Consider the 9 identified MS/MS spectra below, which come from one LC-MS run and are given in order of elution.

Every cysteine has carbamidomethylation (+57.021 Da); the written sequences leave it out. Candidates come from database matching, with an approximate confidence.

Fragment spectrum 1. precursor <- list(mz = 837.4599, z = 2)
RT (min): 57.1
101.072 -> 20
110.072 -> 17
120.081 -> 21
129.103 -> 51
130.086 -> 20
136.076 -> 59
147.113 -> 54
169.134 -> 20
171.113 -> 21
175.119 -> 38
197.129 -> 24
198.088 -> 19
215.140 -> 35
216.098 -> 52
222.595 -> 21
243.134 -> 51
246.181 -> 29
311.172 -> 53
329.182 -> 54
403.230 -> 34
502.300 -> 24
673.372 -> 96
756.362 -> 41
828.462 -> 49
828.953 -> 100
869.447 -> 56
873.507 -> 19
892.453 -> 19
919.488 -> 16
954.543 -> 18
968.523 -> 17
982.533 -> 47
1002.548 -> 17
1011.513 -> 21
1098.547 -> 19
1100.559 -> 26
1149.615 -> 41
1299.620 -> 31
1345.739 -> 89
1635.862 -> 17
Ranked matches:
#1 QSLPVFEKQEEIVK - 0.99
Theoretical neutral mass: 1672.9036 Da
Backbone bonds with an ion: 7 of 13
Species: Homo sapiens
Precursor neutral mass: 1672.905 Da
Explained peaks: 147.11 y1 | 246.18 y2 | 873.51 y7 | 1002.55 y8 | 1149.62 y9 | 1345.74 y11 | 673.37 y11(2+) | 216.10 b2 | 329.18 b3 | 129.10 y1-H2O | 130.09 y1-NH3 | 198.09 b2-H2O | 311.17 b3-H2O | 101.07 a1 | 828.46 prec-H2O(2+) | 828.95 prec-NH3(2+) | 169.13 internal PV-CO | 197.13 internal PV | 215.14 internal EI-CO | 243.13 internal EI | 120.08 immonium F

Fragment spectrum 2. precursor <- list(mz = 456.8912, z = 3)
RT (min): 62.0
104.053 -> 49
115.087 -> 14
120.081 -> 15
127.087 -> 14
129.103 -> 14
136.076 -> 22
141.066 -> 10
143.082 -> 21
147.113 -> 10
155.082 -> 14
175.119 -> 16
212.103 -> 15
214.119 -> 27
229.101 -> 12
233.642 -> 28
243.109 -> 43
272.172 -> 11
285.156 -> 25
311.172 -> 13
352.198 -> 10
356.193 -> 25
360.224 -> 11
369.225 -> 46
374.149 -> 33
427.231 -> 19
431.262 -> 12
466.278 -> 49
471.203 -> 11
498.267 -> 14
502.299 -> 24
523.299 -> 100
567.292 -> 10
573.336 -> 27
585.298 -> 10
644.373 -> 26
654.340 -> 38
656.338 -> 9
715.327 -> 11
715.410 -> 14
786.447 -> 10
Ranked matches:
#1 NQMPMLMGPPPR - 0.99
Theoretical neutral mass: 1367.6512 Da
Backbone bonds with an ion: 9 of 11
Species: Homo sapiens
Precursor neutral mass: 1367.652 Da
Explained peaks: 175.12 y1 | 272.17 y2 | 369.23 y3 | 466.28 y4 | 233.64 y4(2+) | 523.30 y5 | 654.34 y6 | 498.27 y9(2+) | 243.11 b2 | 374.15 b3 | 471.20 b4 | 715.33 b6 | 352.20 y3-NH3 | 127.09 internal GP-CO | 155.08 internal GP | 229.10 internal MP | 104.05 immonium M

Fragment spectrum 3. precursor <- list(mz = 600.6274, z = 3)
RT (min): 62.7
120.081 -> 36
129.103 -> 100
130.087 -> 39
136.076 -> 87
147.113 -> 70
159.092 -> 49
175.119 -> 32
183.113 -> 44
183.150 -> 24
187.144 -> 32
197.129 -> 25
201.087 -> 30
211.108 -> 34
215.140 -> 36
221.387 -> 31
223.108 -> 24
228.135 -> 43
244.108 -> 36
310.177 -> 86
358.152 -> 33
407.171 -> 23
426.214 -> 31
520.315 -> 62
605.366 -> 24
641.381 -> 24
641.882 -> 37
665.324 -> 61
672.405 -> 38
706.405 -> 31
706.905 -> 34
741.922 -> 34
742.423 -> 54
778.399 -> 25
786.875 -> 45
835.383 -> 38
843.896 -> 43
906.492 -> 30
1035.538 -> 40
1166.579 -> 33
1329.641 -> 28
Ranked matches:
#1 LNGWYMEKEEPIYK - 0.99
Theoretical neutral mass: 1798.8600 Da
Backbone bonds with an ion: 10 of 13
Species: Homo sapiens
Precursor neutral mass: 1798.860 Da
Explained peaks: 147.11 y1 | 310.18 y2 | 520.32 y4 | 778.40 y6 | 906.49 y7 | 1035.54 y8 | 1166.58 y9 | 1329.64 y10 | 665.32 y10(2+) | 786.88 y12(2+) | 843.90 y13(2+) | 228.14 b2 | 129.10 y1-H2O | 130.09 y1-NH3 | 835.38 y13-NH3(2+) | 211.11 b2-NH3 | 244.11 internal GW | 358.15 internal NGW | 407.17 internal GWY | 136.08 immonium Y | 159.09 immonium W

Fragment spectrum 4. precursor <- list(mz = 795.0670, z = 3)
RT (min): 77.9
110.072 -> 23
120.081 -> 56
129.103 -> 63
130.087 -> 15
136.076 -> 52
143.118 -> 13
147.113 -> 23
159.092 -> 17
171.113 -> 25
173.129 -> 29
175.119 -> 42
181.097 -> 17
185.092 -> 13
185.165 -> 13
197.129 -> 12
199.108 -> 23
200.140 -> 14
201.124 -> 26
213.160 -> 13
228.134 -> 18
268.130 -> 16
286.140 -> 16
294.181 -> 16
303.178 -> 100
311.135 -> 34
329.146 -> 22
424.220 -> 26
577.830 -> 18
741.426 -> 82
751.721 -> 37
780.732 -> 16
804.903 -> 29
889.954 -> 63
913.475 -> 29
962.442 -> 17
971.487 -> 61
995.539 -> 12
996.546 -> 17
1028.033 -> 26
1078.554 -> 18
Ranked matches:
#1 [Carbamyl]-SPTLYGISHDDLKGDPLLDQR - 0.99
Theoretical neutral mass: 2382.1816 Da
Backbone bonds with an ion: 11 of 20
Species: Homo sapiens
Precursor neutral mass: 2382.179 Da
Explained peaks: 175.12 y1 | 303.18 y2 | 741.43 y6 | 913.48 y8 | 577.83 y10(2+) | 804.90 y14(2+) | 889.95 y16(2+) | 971.49 y17(2+) | 1028.03 y18(2+) | 1078.55 y19(2+) | 751.72 y20(3+) | 329.15 b3 | 311.14 b3-H2O | 424.22 b4-H2O | 143.12 internal GI-CO | 171.11 internal GI | 173.13 internal IS-CO | 181.10 internal PT-H2O | 199.11 internal PT | 201.12 internal IS | 110.07 immonium H | 136.08 immonium Y

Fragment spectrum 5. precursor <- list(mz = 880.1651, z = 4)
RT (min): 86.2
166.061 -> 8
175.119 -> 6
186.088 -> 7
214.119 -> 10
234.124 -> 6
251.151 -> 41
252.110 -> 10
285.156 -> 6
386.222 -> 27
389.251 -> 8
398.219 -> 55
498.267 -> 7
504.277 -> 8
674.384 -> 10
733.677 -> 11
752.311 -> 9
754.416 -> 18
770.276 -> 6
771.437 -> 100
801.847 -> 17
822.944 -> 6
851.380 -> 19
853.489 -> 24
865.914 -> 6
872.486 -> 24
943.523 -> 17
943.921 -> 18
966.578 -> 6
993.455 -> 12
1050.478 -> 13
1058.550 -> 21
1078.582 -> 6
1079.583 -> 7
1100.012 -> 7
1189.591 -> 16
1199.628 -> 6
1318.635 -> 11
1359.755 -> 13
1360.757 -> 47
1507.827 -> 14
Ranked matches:
#1 NHEEEMKEFSNQVVGQVNVEMDATPGIDLTR selected as M+1 - 0.90
Theoretical neutral mass: 3515.6297 Da
Backbone bonds with an ion: 18 of 30
Species: Homo sapiens
Precursor neutral mass: 3516.631 Da (M+1 peak)
Explained peaks: 175.12 y1 | 389.25 y3 | 504.28 y4 | 674.38 y6 | 771.44 y7 | 386.22 y7(2+) | 872.49 y8 | 943.52 y9 | 1058.55 y10 | 1189.59 y11 | 1318.64 y12 | 252.11 b2 | 770.28 b6 | 752.31 b12(2+) | 801.85 b13(2+) | 851.38 b14(2+) | 943.92 b16(2+) | 993.46 b17(2+) | 1050.48 b18(2+) | 1100.01 b19(2+) | 733.68 b19(3+) | 754.42 y7-NH3 | 186.09 internal GQ | 214.12 internal VN | 285.16 internal VGQ

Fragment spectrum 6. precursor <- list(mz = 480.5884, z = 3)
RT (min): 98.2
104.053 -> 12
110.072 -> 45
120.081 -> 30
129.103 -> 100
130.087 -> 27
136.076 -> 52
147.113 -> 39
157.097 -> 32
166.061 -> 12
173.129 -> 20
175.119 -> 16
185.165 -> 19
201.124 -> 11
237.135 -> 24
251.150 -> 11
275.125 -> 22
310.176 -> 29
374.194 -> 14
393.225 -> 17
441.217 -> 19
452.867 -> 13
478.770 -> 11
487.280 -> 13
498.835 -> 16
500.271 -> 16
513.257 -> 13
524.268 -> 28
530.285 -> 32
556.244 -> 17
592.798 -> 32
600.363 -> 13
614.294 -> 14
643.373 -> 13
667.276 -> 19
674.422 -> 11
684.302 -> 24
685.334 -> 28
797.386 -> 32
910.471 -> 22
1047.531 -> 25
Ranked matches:
#1 [Carbamyl]-LVHHILQDMYK - 0.99
Theoretical neutral mass: 1438.7391 Da
Backbone bonds with an ion: 10 of 10
Species: Homo sapiens
Precursor neutral mass: 1438.743 Da
Explained peaks: 147.11 y1 | 310.18 y2 | 441.22 y3 | 556.24 y4 | 684.30 y5 | 797.39 y6 | 910.47 y7 | 1047.53 y8 | 524.27 y8(2+) | 592.80 y9(2+) | 157.10 b1 | 393.23 b3 | 530.29 b4 | 643.37 b5 | 500.27 b8(2+) | 130.09 y1-NH3 | 667.28 y5-NH3 | 129.10 a1 | 237.14 internal VH | 251.15 internal HI | 275.13 internal HH | 374.19 internal VHH | 487.28 internal VHHI | 104.05 immonium M | 110.07 immonium H | 136.08 immonium Y

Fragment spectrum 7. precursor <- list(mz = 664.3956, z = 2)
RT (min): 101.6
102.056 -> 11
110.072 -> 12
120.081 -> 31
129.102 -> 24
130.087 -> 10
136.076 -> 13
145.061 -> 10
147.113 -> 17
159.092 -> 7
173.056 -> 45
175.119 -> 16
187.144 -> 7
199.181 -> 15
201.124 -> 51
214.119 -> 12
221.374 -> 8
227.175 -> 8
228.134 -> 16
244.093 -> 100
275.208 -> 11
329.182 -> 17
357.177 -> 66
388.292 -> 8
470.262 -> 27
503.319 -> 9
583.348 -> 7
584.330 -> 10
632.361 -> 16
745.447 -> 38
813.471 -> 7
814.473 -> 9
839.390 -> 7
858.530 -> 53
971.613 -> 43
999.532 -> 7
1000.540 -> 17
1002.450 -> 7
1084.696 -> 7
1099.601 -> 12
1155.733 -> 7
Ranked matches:
#1 [Carbamyl]-EALLLLEDIKK - 0.99
Theoretical neutral mass: 1326.7759 Da
Backbone bonds with an ion: 10 of 10
Species: Homo sapiens
Precursor neutral mass: 1326.777 Da
Explained peaks: 147.11 y1 | 275.21 y2 | 388.29 y3 | 503.32 y4 | 632.36 y5 | 745.45 y6 | 858.53 y7 | 971.61 y8 | 1084.70 y9 | 1155.73 y10 | 173.06 b1 | 244.09 b2 | 357.18 b3 | 470.26 b4 | 583.35 b5 | 129.10 y1-H2O | 130.09 y1-NH3 | 145.06 a1 | 329.18 a3 | 199.18 internal LL-CO | 227.18 internal LL | 102.06 immonium E

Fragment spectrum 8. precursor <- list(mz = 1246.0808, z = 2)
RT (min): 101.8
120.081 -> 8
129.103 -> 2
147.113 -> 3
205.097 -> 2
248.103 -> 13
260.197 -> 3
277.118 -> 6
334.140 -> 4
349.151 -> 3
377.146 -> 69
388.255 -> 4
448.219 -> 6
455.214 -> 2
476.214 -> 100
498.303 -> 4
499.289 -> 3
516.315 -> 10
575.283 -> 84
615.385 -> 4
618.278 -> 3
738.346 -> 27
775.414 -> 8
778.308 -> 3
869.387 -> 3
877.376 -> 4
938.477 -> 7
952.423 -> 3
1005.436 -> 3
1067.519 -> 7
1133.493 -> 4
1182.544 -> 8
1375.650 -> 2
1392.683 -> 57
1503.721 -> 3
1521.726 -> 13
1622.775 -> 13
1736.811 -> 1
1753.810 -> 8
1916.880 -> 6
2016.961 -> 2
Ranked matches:
#1 [Carbamyl]-GFEVVYMTEPIDEYCVQQLK - 0.99
Theoretical neutral mass: 2490.1447 Da
Backbone bonds with an ion: 17 of 19
Precursor neutral mass: 2490.147 Da
Explained peaks: 147.11 y1 | 260.20 y2 | 388.26 y3 | 516.32 y4 | 615.39 y5 | 775.41 y6 | 938.48 y7 | 1067.52 y8 | 1182.54 y9 | 1392.68 y11 | 1521.73 y12 | 1622.78 y13 | 1753.81 y14 | 1916.88 y15 | 248.10 b2 | 377.15 b3 | 476.21 b4 | 575.28 b5 | 738.35 b6 | 869.39 b7 | 129.10 y1-H2O | 498.30 y4-H2O | 499.29 y4-NH3 | 1375.65 y11-NH3 | 1503.72 y12-H2O | 952.42 b8-H2O | 349.15 a3 | 448.22 a4 | 277.12 internal FE | 455.21 internal EPID | 618.28 internal PIDEY | 778.31 internal PIDEYC | 120.08 immonium F

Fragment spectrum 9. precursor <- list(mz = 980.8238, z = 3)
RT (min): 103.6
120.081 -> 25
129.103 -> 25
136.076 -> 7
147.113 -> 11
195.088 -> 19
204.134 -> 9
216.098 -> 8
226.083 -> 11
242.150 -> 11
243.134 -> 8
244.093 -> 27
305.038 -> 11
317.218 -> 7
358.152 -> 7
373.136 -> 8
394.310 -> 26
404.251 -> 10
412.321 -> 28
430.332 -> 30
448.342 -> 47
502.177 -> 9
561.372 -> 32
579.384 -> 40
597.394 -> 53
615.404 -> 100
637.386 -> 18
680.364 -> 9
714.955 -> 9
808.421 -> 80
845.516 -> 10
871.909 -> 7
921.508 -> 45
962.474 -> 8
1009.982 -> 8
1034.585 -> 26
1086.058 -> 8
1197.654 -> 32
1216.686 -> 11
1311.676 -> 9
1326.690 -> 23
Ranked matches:
#1 NEEENEKEKELQLEYLLGAFESLGK selected as M+1 - 0.90
Theoretical neutral mass: 2938.4448 Da
Backbone bonds with an ion: 13 of 24
Species: Homo sapiens
Precursor neutral mass: 2939.450 Da (M+1 peak)
Explained peaks: 147.11 y1 | 204.13 y2 | 317.22 y3 | 404.25 y4 | 680.36 y6 | 808.42 y8 | 921.51 y9 | 1034.59 y10 | 1197.65 y11 | 1326.69 y12 | 244.09 b2 | 373.14 b3 | 502.18 b4 | 871.91 b14(2+) | 1009.98 b16(2+) | 129.10 y1-H2O | 226.08 b2-H2O | 216.10 a2 | 242.15 internal LQ | 243.13 internal EL | 120.08 immonium F | 136.08 immonium Y

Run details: In terms of species, the sample is from Homo sapiens. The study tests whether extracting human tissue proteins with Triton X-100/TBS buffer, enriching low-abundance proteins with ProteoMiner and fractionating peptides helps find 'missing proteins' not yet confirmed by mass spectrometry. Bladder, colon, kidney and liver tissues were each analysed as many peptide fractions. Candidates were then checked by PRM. Triton X-100/TBS protein extraction, ProteoMiner low-abundance protein enrichment, tryptic digestion, peptide fractionation; LC-MS/MS on Q Exactive HF with PRM verification. Sample conditions: material: bladder tissue; method: LC-MS/MS, Q Exactive HF. The protease used was trypsin. Method used for fragmentation: HCD.